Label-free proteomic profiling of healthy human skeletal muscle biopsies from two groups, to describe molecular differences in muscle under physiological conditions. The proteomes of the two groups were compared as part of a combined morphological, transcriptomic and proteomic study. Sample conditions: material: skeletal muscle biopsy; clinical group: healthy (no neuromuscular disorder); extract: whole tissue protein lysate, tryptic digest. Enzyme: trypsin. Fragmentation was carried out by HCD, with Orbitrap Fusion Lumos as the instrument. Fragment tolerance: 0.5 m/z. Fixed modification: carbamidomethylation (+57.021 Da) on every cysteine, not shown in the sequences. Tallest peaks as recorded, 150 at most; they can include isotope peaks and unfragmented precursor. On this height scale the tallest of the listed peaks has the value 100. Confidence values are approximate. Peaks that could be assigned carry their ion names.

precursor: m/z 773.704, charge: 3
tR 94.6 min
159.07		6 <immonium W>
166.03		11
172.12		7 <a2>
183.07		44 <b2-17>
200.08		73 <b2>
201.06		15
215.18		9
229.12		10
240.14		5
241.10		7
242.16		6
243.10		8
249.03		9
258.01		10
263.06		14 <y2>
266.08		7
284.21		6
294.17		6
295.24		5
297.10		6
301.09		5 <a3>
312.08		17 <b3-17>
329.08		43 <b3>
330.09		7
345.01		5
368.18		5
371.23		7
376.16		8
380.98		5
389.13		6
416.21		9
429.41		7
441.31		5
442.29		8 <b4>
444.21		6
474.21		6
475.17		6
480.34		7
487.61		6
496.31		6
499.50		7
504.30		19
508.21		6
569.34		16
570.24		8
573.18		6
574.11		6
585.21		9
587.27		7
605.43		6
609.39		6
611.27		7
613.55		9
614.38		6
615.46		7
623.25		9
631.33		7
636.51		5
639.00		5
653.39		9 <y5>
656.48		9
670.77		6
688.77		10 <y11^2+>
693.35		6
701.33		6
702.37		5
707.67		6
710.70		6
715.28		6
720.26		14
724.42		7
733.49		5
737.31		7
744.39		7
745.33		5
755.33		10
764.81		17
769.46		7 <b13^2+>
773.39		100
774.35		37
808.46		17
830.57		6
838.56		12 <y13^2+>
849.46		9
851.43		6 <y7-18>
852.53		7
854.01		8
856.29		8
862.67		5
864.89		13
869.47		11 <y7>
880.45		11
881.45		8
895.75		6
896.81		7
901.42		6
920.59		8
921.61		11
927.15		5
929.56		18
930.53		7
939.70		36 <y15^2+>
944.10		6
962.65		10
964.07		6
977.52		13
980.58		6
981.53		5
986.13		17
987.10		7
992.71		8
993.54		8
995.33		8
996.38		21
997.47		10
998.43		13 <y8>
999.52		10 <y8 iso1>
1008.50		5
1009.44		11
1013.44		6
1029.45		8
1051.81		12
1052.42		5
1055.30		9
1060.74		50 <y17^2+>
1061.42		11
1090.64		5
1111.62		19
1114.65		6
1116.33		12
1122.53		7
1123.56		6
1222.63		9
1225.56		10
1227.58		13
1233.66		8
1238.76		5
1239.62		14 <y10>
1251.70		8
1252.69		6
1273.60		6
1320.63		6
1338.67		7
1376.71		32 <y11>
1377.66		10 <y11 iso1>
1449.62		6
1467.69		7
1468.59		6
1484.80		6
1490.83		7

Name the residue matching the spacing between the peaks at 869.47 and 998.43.
The residue matching the gap of 128.96 is glutamate (E), residue mass 129.04.

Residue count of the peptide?
Peptide length = 19 residues.

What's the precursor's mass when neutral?
Multiplying (m/z − 1.00728) by 3 gives a neutral mass of 2318.090 Da.

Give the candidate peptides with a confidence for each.
AQELSDWIHQLESEKFDLM
How sure: high, 99%

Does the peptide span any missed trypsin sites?
The enzyme failed to cut after K15, giving a count of 1.

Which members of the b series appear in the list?
b2, b3, b4 and b13.

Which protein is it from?
Troponin T, slow skeletal muscle (TNNT1, P13805), residues 223 to 241.